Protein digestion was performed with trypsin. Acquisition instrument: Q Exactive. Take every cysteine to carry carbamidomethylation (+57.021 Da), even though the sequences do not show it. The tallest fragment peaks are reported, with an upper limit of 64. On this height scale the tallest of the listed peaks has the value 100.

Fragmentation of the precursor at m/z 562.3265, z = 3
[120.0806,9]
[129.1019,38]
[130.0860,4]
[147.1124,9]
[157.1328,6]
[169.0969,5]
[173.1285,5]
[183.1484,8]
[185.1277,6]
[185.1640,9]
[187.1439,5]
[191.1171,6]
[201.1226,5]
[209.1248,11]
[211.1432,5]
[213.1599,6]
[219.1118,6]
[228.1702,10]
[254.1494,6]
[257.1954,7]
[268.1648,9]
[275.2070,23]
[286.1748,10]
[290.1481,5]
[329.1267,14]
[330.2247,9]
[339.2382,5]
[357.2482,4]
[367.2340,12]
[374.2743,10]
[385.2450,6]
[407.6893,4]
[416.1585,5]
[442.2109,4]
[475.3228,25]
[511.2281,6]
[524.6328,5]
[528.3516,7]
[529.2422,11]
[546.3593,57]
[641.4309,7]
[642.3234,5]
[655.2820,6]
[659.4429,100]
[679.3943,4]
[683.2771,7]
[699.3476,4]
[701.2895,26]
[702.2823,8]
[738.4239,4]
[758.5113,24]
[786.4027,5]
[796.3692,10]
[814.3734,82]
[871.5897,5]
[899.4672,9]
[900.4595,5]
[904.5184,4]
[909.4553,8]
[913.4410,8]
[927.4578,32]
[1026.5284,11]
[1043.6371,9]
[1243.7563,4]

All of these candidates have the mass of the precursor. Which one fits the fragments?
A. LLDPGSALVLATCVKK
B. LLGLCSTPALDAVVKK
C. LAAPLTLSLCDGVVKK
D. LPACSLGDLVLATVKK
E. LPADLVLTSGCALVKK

D; LPACSLGDLVLATVKK. Ion types: b and y; matched: 3 for A, 3 for B, 4 for C, 19 for D and 4 for E.

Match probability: 95%
Matched peaks: y6+ = 659.4429 | b8+ = 814.3734 | y5+ = 546.3593 | y1-H2O+ = 129.1019 | b9+ = 927.4578 | y4+ = 475.3228 | y7+ = 758.5113 | y2+ = 275.2070 | int. PAC = 329.1267 | b10+ = 1026.5284 | b5+ = 529.2422 | b8-H2O+ = 796.3692 | y3+ = 374.2743 | int. VK = 228.1702 | int. LAT = 286.1748 | int. LAT-H2O = 268.1648 | y1+ = 147.1124 | a9+ = 899.4672 | y6++ = 330.2247 | int. LV-CO = 185.1640 | y10+ = 1043.6371 | a2+ = 183.1484 | b9-H2O+ = 909.4553 | y2-H2O+ = 257.1954 | y5-H2O+ = 528.3516 | y6-H2O+ = 641.4309 | int. LA = 185.1277 | int. VLAT = 385.2450 | int. LV = 213.1599 | b5-H2O+ = 511.2281 | int. LA-CO = 157.1328 | b6+ = 642.3234 | int. SL = 201.1226 | int. SL-CO = 173.1285 | y15+++ = 524.6328 | int. PACS = 416.1585 | int. PA = 169.0969 | b2+ = 211.1432 | y8+ = 871.5897 | y1-NH3+ = 130.0860 | y12+ = 1243.7563 | b4+ = 442.2109 | b7+ = 699.3476 | y3-NH3+ = 357.2482